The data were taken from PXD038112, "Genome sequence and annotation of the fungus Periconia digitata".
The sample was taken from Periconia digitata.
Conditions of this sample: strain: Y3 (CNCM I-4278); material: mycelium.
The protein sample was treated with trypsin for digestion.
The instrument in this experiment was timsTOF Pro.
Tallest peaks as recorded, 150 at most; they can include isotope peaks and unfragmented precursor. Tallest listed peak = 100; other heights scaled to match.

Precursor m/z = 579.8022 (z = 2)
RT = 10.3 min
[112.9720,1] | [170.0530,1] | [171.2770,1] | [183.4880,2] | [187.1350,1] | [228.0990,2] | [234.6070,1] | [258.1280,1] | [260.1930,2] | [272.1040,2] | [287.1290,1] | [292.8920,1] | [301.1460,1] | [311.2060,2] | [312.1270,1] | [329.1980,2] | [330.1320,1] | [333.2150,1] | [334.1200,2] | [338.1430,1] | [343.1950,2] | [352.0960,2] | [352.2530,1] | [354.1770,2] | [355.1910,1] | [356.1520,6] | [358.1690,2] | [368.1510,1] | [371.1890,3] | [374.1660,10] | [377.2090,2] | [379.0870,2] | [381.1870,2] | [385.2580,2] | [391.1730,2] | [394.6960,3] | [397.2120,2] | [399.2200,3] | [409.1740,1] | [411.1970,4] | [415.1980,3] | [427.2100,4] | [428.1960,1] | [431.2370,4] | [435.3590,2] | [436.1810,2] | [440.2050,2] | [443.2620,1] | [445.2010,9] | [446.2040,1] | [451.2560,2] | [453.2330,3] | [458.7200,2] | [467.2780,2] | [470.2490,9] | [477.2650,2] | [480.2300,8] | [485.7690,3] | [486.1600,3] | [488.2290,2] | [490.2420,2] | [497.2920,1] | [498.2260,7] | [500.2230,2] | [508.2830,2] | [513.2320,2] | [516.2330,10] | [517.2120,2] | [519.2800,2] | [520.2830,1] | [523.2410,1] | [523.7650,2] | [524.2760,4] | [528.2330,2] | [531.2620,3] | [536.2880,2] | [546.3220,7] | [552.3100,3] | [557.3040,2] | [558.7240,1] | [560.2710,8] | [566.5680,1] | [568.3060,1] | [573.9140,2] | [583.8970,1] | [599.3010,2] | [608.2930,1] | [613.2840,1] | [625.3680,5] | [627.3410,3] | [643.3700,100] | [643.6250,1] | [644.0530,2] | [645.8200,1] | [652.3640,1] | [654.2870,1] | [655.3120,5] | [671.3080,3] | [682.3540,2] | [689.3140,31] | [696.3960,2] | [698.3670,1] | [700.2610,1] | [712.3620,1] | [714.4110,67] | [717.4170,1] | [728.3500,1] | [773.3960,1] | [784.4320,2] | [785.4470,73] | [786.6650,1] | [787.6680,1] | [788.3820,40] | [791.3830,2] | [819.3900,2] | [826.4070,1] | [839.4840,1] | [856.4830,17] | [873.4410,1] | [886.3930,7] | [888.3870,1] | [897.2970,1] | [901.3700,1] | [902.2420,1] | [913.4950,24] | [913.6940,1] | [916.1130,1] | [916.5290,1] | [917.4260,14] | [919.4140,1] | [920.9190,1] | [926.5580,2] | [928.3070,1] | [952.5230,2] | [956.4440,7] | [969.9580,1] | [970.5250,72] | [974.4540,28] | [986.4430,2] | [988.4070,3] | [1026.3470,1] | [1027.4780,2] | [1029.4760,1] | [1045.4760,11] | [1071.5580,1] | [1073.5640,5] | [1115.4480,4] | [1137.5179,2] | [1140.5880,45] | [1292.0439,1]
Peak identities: b3-H2O 228.0990, int. GGVS 301.1460, y3 333.2150, b5-H2O 356.1520, b5 374.1660, b6 445.2010, b6 13C 446.2040, y12^2 485.7690, b7-H2O 498.2260, b7 516.2330, y13^2 536.2880, y6 546.3220, b8 613.2840, y7-H2O 625.3680, y7 643.3700, y8-H2O 696.3960, b9 712.3620, y8 714.4110, y9 785.4470, b11 826.4070, y10 856.4830, y11 913.4950, y12-H2O 952.5230, y12 970.5250, y13 1071.5580
Plausible peptides: {"STGGAAAPVGGVSK": 0.99}
Modifications: none
Monoisotopic mass: 1157.6041 Da
Mass error: -12.2 ppm
Matched intensity: 51%
From protein: RRM domain-containing protein (PDIGIT_LOCUS7315, A0A9W4UH81)
Protein positions: 39-52
Taxon: Periconia digitata
Precursor neutral mass: 1157.590 Da
Order taken from the database: V12-K14